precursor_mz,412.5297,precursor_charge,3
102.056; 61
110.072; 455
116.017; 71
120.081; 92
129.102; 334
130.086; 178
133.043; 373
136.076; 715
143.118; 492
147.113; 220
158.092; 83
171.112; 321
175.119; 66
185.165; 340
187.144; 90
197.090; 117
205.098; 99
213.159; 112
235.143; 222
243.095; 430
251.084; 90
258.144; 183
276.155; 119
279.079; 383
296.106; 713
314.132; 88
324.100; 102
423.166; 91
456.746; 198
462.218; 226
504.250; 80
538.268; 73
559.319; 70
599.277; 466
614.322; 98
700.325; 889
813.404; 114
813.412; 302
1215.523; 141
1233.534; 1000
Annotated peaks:
147.113 → y1
276.155 → y2
462.218 → y4
599.277 → y5
700.325 → y6
813.412 → y7
456.746 → y8++
538.268 → y9++
324.100 → b2
423.166 → b3
129.102 → y1-H2O
130.086 → y1-NH3
258.144 → y2-H2O
133.043 → a1
296.106 → a2
185.165 → internal-VI-CO
213.159 → internal-VI
102.056 → imm E
110.072 → imm H
136.076 → imm Y
Candidates: {"C[Carbamidomethyl]YVITHGEEK": 0.99}
PTMs: carbamidomethylation on C1; Chemical formula: C53H82N14O18S; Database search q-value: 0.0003; Observed mass: 1234.567 Da; Cleavage: one end was not made by the enzyme

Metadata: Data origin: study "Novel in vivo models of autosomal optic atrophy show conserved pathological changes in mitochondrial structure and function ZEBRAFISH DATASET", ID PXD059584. The analysed material came from Danio rerio. The enzyme used for digestion was trypsin. Note that the instrument was Q Exactive. Where isotope peaks gave a fragment's charge, it was converted to its singly charged m/z.